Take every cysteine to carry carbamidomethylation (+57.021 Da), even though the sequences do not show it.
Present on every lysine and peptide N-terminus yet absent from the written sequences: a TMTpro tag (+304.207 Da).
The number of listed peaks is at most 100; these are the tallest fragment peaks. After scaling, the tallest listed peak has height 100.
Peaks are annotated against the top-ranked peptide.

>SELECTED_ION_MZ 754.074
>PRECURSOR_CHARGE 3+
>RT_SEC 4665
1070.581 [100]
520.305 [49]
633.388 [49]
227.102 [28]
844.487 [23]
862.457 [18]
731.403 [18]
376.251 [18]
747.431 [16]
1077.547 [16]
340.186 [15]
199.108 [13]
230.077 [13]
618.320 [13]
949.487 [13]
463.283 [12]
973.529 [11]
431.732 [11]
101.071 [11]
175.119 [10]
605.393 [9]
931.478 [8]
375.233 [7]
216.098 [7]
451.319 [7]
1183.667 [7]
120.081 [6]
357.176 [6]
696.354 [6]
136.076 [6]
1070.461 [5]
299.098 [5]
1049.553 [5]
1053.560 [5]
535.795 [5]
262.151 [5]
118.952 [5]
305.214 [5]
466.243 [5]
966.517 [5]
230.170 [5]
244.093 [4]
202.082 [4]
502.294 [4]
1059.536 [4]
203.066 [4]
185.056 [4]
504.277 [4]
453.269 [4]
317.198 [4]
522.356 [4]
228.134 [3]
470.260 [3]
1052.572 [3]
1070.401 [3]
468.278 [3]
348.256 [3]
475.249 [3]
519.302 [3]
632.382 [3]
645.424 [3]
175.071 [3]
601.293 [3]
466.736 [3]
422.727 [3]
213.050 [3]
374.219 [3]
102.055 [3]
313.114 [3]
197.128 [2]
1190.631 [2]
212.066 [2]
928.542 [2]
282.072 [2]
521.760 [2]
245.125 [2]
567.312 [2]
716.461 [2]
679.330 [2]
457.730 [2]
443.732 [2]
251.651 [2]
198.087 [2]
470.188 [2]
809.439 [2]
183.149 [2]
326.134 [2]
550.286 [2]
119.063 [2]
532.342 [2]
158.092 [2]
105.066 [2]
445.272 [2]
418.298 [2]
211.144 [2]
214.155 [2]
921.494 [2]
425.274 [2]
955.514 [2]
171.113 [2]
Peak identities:
mz,ion
175.119,y_1 +R
262.151,y_2 +S
375.233,y_3 +I
504.277,y_4 +E
618.320,y_5 +N
731.403,y_6 +L
844.487,y_7 +I
973.529,y_8 +E
1070.581,y_9 +P
535.795,y_9²⁺
1183.667,y_10 +I
376.251,b_1 +A
463.283,b_2 +S
520.305,b_3 +G
633.388,b_4 +L
747.431,b_5 +N
862.457,b_6 +D
949.487,b_7 +S
1077.547,b_8 +Q
1190.631,b_9 +I
158.092,y_1-NH3
245.125,y_2-NH3
601.293,y_5-NH3
955.514,y_8-H2O
1052.572,y_9-H2O
1053.560,y_9-NH3
445.272,b_2-H2O
502.294,b_3-H2O
931.478,b_7-H2O
1059.536,b_8-H2O
348.256,a_1
605.393,a_4
921.494,a_7
1049.553,a_8
171.113,int GL
175.071,int DS-CO
183.149,int IP-CO
185.056,int DS-H2O
198.087,int SQ-H2O
199.108,int PE-CO
202.082,int ND-CO
203.066,int DS
211.144,int IP
216.098,int SQ
227.102,int PE
228.134,int LN
230.077,int ND
244.093,int NE
340.186,int IPE
357.176,int LNE
453.269,int IPEI
470.260,int EILN
567.312,int PEILN
696.354,int PEILNE
101.071,Q immonium
102.055,E immonium
305.214,whole tag
Best candidate: ASGLNDSQIPEILNEISR
Estimated confidence: very high, 99%
Alternative assignments: none in contention
Mods: only the fixed ones
Molecular formula: C90[13C]7H163N25[15N]2O34
Matched intensity: 81%
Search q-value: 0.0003
Neutral mass: 2259.200 Da
Residues the ladder does not order: none

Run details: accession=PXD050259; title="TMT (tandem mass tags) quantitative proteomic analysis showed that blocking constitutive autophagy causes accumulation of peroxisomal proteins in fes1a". The material is from Arabidopsis thaliana. The proteins were cleaved with trypsin. For these measurements the instrument was Q Exactive HF and fragmentation was done by HCD.